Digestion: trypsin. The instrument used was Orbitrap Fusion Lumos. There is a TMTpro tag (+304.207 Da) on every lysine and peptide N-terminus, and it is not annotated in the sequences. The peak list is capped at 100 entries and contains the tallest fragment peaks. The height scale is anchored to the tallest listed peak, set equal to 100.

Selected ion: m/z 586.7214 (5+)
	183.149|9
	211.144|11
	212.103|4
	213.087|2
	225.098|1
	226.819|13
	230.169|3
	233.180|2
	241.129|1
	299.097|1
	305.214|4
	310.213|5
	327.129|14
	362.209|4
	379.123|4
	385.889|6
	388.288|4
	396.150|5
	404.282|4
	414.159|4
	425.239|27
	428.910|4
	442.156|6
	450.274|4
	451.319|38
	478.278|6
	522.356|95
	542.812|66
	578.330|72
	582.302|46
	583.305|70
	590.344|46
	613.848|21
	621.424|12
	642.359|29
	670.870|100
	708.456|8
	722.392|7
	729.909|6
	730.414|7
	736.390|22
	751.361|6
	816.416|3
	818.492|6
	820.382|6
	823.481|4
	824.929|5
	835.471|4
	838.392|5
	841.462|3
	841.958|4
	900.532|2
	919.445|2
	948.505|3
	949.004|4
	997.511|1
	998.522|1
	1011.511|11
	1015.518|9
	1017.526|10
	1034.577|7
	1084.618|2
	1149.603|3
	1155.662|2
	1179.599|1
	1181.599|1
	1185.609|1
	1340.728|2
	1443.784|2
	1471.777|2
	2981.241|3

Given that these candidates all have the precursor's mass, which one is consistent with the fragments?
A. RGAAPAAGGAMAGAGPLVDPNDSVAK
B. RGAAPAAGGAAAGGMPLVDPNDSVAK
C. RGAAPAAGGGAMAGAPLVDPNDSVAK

Which one? B, RGAAPAAGGAAAGGMPLVDPNDSVAK. Match counts for b and y ions: 15 for A, 21 for B and 13 for C.

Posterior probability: 99%
Matched peaks:
y1: 451.319
y2: 522.356
y3: 621.424
y4: 708.456
y5: 823.481
y7: 1034.577
y8: 1149.603
y11(2+): 729.909
b7(2+): 450.274
b10: 1084.618
b10(2+): 542.812
b11: 1155.662
b11(2+): 578.330
b12(2+): 613.848
b13(2+): 642.359
b14: 1340.728
b14(2+): 670.870
b15: 1471.777
b15(2+): 736.390
b17(2+): 841.462
b19(2+): 948.505
a15: 1443.784
internal PL-CO: 183.149
internal PL: 211.144
internal PN: 212.103
internal DP: 213.087
internal PLV: 310.213
internal DPN: 327.129
internal PNDS: 414.159
internal PLVD: 425.239
internal DPND: 442.156
tag ion: 305.214
y11(2+)+i: 730.414
b17(2+)+i: 841.958
b19(2+)+i: 949.004